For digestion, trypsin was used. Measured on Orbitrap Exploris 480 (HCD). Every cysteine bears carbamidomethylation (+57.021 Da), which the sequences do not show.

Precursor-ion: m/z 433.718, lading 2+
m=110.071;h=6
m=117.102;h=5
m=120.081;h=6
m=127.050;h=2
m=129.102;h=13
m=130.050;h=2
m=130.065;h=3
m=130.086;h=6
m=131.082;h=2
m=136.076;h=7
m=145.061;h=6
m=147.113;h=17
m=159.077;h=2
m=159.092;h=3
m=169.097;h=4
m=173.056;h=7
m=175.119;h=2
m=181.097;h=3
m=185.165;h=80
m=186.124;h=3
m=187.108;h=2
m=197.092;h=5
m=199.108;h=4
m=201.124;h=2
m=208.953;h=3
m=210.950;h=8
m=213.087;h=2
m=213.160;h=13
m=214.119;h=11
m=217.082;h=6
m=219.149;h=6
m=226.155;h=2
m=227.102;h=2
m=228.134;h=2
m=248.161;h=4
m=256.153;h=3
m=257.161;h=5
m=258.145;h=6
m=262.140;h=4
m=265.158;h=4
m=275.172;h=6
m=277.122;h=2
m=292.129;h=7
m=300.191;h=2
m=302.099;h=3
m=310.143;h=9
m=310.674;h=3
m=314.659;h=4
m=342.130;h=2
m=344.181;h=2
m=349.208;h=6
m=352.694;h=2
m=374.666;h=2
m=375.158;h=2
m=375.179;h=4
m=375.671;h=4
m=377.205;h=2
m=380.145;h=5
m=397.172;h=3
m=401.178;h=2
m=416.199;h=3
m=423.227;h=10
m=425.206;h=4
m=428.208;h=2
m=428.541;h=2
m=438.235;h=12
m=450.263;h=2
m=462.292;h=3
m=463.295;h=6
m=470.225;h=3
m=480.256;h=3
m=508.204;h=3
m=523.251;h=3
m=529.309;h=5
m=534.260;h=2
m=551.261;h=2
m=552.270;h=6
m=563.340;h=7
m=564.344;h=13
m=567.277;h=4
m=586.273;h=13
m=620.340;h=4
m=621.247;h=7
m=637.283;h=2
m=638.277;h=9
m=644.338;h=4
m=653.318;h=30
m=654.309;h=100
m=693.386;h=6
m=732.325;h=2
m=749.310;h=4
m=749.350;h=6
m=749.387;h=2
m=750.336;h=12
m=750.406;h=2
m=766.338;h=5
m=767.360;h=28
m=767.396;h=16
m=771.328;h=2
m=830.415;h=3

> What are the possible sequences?
VNTELM(diox)K (90%)

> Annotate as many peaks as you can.
147.113	y1
310.143	y2
423.227	y3
552.270	y4
653.318	y5
767.360	y6
214.119	b2
129.102	y1-H2O
130.086	y1-NH3
534.260	y4-H2O
749.350	y6-H2O
750.336	y6-NH3
375.179	y6-H2O(2+)
375.671	y6-NH3(2+)
197.092	b2-NH3
186.124	a2
425.206	prec-NH3(2+)
344.181	int(TEL)

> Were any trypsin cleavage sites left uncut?
Count: 0.

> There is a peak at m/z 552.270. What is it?
That's y4 at m/z 552.270, in other words the last 4 residues (ELMK), charge 1+.

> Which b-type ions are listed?
b2.